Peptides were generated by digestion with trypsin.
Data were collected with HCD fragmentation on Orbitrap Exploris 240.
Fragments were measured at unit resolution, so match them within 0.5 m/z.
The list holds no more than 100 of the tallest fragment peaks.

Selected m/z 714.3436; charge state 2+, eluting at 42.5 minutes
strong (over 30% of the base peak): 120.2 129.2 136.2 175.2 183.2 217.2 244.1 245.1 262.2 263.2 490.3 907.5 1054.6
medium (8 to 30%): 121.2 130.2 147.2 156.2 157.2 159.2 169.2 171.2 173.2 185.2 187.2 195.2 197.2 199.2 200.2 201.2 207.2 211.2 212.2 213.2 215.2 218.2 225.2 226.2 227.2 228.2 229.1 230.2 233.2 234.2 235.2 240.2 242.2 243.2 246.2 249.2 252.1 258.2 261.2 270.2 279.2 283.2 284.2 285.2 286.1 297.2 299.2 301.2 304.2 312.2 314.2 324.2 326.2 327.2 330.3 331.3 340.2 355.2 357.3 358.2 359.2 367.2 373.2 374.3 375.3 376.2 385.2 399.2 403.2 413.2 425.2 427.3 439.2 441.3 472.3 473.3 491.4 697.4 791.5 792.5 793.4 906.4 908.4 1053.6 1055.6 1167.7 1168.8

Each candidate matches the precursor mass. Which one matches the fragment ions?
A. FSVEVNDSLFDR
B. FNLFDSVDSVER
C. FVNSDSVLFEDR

Choice B, FNLFDSVDSVER.

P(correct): 99%
Matched peaks:
b2+: 262.2
y1+: 175.2
b2-NH3+: 245.1
y4+: 490.3
b2-H2O+: 244.1
y8+: 906.4
y7+: 791.5
y9+: 1053.6
b3+: 375.3
a2+: 234.2
y4-NH3+: 473.3
b3-NH3+: 358.2
b3-H2O+: 357.3
y1-H2O+: 157.2
y3-H2O+: 385.2
y4-H2O+: 472.3
y3+: 403.2
y2+: 304.2